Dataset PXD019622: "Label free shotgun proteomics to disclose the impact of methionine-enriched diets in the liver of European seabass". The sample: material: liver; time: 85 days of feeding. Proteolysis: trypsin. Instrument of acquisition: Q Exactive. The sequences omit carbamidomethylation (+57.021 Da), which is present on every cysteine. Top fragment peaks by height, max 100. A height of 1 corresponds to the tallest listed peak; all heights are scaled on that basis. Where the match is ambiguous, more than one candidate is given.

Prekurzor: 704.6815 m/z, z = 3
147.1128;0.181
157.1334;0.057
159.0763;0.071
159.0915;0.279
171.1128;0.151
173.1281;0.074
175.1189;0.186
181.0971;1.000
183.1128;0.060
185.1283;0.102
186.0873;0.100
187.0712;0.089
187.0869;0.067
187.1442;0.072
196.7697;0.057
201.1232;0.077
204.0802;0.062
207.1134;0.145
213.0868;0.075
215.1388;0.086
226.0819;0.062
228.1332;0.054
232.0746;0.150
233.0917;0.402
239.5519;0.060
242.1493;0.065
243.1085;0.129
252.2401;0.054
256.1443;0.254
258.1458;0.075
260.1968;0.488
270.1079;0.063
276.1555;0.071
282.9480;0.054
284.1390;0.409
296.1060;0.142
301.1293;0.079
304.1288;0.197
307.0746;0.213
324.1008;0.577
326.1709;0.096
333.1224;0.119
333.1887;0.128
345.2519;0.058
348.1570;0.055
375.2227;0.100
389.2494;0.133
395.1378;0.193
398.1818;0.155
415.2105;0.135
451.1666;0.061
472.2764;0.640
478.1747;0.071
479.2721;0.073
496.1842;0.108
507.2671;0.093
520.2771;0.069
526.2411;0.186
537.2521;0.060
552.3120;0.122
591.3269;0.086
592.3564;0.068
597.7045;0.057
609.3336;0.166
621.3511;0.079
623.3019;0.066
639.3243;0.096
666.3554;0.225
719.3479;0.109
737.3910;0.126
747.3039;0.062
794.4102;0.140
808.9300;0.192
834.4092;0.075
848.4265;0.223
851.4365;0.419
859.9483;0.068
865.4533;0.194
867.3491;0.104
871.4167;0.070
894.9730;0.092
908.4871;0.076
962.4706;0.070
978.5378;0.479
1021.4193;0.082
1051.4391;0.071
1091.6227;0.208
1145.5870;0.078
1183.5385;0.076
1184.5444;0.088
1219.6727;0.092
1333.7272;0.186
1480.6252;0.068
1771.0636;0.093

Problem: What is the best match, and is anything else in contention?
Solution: YCATPWNQIIQQHPDIK (confidence 0.99)

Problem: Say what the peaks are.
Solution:
* 147.1128 = y1
* 159.0915 = W immonium
* 260.1968 = y2
* 296.1060 = a2
* 324.1008 = b2
* 326.1709 = internal PDI
* 333.1224 = internal CAT
* 375.2227 = y3
* 395.1378 = b3
* 398.1818 = internal PWN
* 472.2764 = y4
* 478.1747 = b4-H2O
* 496.1842 = b4
* 507.2671 = internal IQQH
* 526.2411 = internal PWNQ
* 591.3269 = y5-H2O
* 609.3336 = y5
* 639.3243 = internal PWNQI
* 737.3910 = y6
* 808.9300 = y13++
* 848.4265 = y7-NH3
* 865.4533 = y7
* 894.9730 = y15++
* 978.5378 = y8
* 1021.4193 = b8
* 1091.6227 = y9
* 1219.6727 = y10
* 1333.7272 = y11

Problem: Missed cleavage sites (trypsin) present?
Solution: Missed sites: 0.

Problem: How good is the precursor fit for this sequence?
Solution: The m/z calculates to 704.6826, so the error is -1.5 ppm.

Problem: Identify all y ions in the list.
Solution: y1, y2, y3, y4, y5, y6, y7, y8, y9, y10, y11, y13 and y15.

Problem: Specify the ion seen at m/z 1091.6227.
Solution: The signal at m/z 1091.6227 corresponds to y9, namely the last 9 residues (IIQQHPDIK), charge 1+.